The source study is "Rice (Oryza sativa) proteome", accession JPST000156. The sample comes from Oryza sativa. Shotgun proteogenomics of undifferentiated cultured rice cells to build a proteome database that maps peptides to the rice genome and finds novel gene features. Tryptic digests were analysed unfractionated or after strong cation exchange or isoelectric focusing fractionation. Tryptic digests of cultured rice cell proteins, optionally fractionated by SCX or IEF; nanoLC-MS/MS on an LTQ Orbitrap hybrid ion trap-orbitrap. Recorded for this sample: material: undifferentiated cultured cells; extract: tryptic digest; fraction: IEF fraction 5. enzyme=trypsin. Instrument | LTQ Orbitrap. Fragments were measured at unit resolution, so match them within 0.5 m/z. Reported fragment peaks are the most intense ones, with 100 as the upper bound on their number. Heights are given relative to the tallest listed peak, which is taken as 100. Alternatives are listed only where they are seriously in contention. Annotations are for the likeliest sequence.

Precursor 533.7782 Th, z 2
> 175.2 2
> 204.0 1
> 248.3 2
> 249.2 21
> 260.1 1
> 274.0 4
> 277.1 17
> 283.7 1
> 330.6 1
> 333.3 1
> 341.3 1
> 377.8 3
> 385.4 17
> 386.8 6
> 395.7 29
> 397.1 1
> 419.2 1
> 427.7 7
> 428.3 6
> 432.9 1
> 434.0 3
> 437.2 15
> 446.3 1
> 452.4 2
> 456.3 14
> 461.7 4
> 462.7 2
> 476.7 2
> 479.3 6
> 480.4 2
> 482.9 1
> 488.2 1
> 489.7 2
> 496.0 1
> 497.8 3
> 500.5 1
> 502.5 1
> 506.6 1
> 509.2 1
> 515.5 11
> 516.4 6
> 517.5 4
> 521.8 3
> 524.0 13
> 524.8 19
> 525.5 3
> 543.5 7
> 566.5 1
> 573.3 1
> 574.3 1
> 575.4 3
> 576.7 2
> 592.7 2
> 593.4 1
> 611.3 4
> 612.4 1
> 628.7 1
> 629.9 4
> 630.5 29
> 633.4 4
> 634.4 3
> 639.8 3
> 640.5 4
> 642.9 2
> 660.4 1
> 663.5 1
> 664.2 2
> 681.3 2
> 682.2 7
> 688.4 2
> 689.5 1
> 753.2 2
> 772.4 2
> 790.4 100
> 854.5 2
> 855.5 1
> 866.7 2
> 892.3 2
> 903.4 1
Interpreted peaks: y1 +R at 175.2 | y3 +PI at 385.4 | y4 +A at 456.3 | y5 +S at 543.5 | y6 +S at 630.5 | y7 +C[+57.0215] at 790.4 | y7^2+ at 395.7 | b2 +YI at 277.1 | b3 +C[+57.0215] at 437.2 | b4 +S at 524.0 | b5 +S at 611.3 | b6 +A at 682.2 | b8 +PI at 892.3 | y7-18 at 772.4 | a2 at 249.2 | precursor-18^2+ at 524.8
ID: YIC[+57.0215]SSAPIR - 99%
Modifications: carbamidomethylation on C3
Precursor mass error: +13.2 ppm
Cleavages seen: 6 of 8
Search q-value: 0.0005
Source protein: Cinnamoyl-CoA reductase (Os06g0623300, A3BDP1)
Protein positions: 250-258
Protein's organism: Oryza sativa
Observed mass: 1065.542 Da